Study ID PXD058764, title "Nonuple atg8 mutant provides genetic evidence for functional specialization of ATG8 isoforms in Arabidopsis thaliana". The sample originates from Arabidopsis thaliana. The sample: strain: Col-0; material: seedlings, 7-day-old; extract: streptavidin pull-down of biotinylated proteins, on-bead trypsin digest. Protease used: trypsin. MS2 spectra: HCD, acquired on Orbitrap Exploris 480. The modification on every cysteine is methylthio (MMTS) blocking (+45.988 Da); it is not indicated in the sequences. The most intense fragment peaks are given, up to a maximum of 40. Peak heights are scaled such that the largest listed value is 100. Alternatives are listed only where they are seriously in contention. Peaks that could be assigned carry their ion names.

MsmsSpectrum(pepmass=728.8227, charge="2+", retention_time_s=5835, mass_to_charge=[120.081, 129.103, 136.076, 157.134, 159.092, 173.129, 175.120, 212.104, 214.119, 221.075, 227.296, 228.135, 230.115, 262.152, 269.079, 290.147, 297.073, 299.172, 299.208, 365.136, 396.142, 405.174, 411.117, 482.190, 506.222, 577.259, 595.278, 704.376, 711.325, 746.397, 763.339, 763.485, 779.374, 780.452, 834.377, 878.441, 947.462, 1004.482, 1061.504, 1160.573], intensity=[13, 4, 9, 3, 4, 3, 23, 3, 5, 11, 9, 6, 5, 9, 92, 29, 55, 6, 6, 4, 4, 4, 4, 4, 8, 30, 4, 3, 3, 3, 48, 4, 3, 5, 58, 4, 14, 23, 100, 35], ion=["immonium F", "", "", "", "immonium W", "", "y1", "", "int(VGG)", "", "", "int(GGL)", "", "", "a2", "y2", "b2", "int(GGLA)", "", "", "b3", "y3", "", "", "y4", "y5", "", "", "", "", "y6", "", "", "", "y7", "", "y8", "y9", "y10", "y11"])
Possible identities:
- CFVGGLAWATDDR (0.99)
Chemical formula: C63H93N17O19S2; Theoretical neutral mass: 1455.6275 Da; Error: +2.3 ppm; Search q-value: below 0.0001; Measured neutral mass: 1455.631 Da; Residues the ladder does not order: C1-F2